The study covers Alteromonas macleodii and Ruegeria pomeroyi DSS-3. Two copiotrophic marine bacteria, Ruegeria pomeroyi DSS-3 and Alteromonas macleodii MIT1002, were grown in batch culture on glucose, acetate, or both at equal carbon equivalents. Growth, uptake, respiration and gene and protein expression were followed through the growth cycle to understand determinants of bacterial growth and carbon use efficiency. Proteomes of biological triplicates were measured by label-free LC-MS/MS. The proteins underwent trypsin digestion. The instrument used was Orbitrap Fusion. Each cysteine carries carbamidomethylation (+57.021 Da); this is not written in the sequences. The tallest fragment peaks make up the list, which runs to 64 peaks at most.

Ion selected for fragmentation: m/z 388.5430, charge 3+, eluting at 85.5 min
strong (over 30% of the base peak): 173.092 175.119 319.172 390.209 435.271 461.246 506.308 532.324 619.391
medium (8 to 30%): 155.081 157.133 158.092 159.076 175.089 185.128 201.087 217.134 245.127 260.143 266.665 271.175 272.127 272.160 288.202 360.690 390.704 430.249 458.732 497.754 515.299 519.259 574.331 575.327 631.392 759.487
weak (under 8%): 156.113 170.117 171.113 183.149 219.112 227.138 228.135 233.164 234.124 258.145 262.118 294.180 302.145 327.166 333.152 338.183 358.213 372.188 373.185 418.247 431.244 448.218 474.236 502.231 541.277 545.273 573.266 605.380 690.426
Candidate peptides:
* SGLNFALAAGSR: 99%
Molecular formula: C50H82N16O16 | Matched intensity: 27% | Bonds covered: 8 of 11 | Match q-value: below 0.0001 | From protein: Porin domain-containing protein (SPO2290, Q5LR41) | Location: 267-278 | Observed mass: 1162.607 Da | Order not fixed by the main ion series: S1-L3, G10-S11
Matched peaks:
158.092 → y1-NH3
175.119 → y1
245.127 → y2-NH3
258.145 → b3
302.145 → y3-NH3
319.172 → y3
372.188 → b4
373.185 → y4-NH3
390.209 → y4
461.246 → y5
502.231 → b5-NH3
519.259 → b5
573.266 → b6-NH3
574.331 → y6
Probably mixed in: AEAMKVPFLR (3+), giving b2 201.087, y2 288.202, y3 435.271, y4 532.324, y5 631.392, y6 759.487